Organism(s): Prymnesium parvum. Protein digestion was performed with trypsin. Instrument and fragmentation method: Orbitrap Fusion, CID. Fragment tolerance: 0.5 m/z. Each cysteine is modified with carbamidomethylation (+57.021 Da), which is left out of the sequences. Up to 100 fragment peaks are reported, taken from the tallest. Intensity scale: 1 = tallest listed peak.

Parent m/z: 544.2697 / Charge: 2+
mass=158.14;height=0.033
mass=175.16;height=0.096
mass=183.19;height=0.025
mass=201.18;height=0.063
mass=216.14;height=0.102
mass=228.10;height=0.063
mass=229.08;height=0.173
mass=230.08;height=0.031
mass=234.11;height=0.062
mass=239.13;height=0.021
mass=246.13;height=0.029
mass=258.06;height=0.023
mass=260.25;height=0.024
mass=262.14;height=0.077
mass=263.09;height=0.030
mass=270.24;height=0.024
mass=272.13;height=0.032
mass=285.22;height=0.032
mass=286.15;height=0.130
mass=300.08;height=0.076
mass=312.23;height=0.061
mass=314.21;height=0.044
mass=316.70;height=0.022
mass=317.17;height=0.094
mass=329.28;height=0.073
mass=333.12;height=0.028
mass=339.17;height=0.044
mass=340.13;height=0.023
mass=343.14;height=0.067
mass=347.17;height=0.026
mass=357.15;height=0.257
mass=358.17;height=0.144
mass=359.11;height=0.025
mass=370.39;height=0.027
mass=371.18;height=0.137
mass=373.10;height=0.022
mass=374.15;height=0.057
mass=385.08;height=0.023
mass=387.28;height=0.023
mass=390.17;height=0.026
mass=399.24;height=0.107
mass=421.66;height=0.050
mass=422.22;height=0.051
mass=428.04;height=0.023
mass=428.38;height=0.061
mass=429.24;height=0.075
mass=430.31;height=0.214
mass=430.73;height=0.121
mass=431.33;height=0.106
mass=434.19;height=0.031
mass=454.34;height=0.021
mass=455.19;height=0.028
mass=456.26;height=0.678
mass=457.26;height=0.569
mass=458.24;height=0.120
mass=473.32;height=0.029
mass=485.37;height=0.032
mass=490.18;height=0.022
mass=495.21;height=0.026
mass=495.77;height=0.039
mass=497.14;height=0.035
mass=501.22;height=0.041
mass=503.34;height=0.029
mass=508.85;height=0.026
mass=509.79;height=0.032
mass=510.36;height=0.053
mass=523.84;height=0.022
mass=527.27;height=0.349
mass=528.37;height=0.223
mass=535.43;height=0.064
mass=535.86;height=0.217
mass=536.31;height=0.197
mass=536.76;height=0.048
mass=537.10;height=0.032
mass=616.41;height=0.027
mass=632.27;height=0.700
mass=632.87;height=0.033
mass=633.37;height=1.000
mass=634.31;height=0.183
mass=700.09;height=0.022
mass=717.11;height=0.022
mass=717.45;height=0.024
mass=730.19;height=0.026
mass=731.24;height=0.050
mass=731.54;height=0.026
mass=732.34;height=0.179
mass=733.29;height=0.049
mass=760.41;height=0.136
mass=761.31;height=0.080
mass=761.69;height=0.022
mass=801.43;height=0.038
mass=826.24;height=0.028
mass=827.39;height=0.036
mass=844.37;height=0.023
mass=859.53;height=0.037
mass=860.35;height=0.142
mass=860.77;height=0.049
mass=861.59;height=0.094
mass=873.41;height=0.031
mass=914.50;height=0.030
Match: VEQVPTGDSR
Match confidence: 99%
Calculated monoisotopic mass: 1086.5306 Da
Error: -5.2 ppm
Explained intensity: 25%
Cleavages seen: 6 of 9
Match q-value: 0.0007
Protein's organism: Prymnesium parvum
Annotation:
175.16	y1 +R
262.14	y2 +S
434.19	y4 +GD
632.27	y6 +PT
430.31	y8²⁺ +QV
229.08	b2 +VE
357.15	b3 +Q
456.26	b4 +V
339.17	b3-H2O
201.18	a2